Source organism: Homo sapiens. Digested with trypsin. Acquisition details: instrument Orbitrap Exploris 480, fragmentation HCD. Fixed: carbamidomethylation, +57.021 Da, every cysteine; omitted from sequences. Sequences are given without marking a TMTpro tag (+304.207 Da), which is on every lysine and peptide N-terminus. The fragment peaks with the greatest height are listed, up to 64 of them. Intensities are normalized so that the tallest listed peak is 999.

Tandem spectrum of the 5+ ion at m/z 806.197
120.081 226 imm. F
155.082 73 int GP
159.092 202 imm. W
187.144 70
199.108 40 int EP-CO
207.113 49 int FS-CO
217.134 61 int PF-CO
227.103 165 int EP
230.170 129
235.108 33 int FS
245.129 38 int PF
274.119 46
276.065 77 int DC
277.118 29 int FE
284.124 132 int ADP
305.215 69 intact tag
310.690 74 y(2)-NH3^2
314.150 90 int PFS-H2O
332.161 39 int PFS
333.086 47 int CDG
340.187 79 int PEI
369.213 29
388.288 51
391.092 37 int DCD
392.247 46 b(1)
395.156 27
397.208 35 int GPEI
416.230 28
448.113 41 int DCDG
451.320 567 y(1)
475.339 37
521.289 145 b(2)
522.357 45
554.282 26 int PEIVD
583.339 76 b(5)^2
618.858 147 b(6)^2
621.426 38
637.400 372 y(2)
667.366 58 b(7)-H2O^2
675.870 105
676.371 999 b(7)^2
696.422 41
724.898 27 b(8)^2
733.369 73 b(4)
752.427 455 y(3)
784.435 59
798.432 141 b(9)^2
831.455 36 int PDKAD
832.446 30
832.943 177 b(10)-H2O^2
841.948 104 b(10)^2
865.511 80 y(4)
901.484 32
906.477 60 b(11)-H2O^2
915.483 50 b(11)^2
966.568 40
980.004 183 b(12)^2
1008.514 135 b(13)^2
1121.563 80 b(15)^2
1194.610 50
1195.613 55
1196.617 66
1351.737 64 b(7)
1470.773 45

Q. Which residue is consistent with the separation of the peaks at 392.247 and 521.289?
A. Gap 129.042: glutamate (E), residue mass 129.043.

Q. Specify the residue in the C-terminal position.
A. K, that is, lysine.

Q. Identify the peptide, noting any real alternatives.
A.
1) SEPDKADPFSFEGPEIVDCDGCTIDWK | 99%